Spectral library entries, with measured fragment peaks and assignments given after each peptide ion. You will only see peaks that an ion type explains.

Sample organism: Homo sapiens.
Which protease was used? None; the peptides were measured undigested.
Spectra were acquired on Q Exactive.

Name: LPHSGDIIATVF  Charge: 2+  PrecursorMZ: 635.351
mass=166.087, height=14 (y1+)
mass=173.129, height=9 (int. TV-CO)
mass=183.149, height=2 (a2+)
mass=201.123, height=6 (int. TV)
mass=211.144, height=3 (b2+)
mass=235.120, height=2 (int. PH)
mass=265.154, height=12 (y2+)
mass=348.203, height=2 (b3+)
mass=397.145, height=2 (int. HSGD)
mass=417.227, height=4 (b8++)
mass=494.198, height=3 (int. PHSGD)
mass=589.273, height=2 (b6-H2O+)
mass=607.285, height=13 (b6+)
mass=692.372, height=8 (a7+)
mass=702.357, height=3 (b7-H2O+)
mass=720.368, height=62 (b7+)
mass=833.451, height=36 (b8+)
mass=904.488, height=39 (b9+)
mass=987.525, height=100 (b10-H2O+)
mass=1005.536, height=42 (b10+)
mass=1086.596, height=5 (b11-H2O+)
mass=1104.598, height=3 (b11+)
Conf.: 99%

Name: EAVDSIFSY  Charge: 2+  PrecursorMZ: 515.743
mass=136.076, height=52 (Y immonium)
mass=173.092, height=6 (a2+)
mass=182.081, height=100 (y1+)
mass=201.087, height=9 (b2+)
mass=251.103, height=10 (y2-H2O+)
mass=269.113, height=81 (y2+)
mass=282.146, height=9 (b3-H2O+)
mass=397.168, height=12 (b4-H2O+)
mass=484.205, height=28 (b5-H2O+)
mass=502.212, height=10 (b5+)
mass=597.291, height=12 (b6-H2O+)
mass=615.298, height=7 (b6+)
Conf.: 99%

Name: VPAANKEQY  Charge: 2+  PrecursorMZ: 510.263
mass=136.076, height=51 (Y immonium)
mass=141.102, height=41 (int. PA-CO)
mass=169.097, height=18 (int. PA)
mass=169.134, height=25 (a2+)
mass=182.081, height=46 (y1+)
mass=197.128, height=28 (b2+)
mass=452.217, height=43 (y8-NH3++)
mass=460.728, height=100 (y8++)
mass=752.354, height=61 (y6+)
mass=823.396, height=68 (y7+)
mass=920.439, height=43 (y8+)
Conf.: 98%

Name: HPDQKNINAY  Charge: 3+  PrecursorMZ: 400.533
mass=136.076, height=100 (Y immonium)
mass=182.081, height=70 (y1+)
mass=186.087, height=3 (int. NA)
mass=200.140, height=10 (int. NI-CO)
mass=228.134, height=6 (int. NI)
mass=235.119, height=30 (b2+)
mass=253.119, height=10 (y2+)
mass=332.135, height=27 (b3-H2O+)
mass=341.144, height=6 (int. PDQ)
mass=350.147, height=10 (b3+)
mass=408.214, height=6 (b7-H2O++)
mass=408.703, height=6 (b7-NH3++)
mass=417.217, height=5 (b7++)
mass=465.237, height=4 (b8-H2O++)
mass=465.728, height=5 (b8-NH3++)
mass=478.203, height=18 (b4+)
mass=501.245, height=5 (b9-NH3++)
mass=588.292, height=4 (b5-H2O+)
mass=606.303, height=9 (b5+)
mass=720.342, height=14 (b6+)
mass=815.415, height=4 (b7-H2O+)
Conf.: 99%

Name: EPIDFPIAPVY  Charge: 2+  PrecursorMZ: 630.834
mass=136.076, height=31 (Y immonium)
mass=182.081, height=42 (y1+)
mass=268.165, height=8 (int. APV)
mass=281.149, height=11 (y2+)
mass=282.181, height=12 (int. PIA)
mass=326.171, height=11 (int. PID)
mass=378.202, height=54 (y3+)
mass=449.238, height=8 (y4+)
mass=473.241, height=15 (int. PIDF)
mass=574.287, height=10 (a5+)
mass=584.270, height=43 (b5-H2O+)
mass=602.282, height=40 (b5+)
mass=681.324, height=12 (b6-H2O+)
mass=699.337, height=8 (b6+)
mass=794.410, height=12 (b7-H2O+)
mass=812.420, height=27 (b7+)
mass=865.444, height=7 (b8-H2O+)
mass=883.456, height=100 (b8+)
Conf.: 99%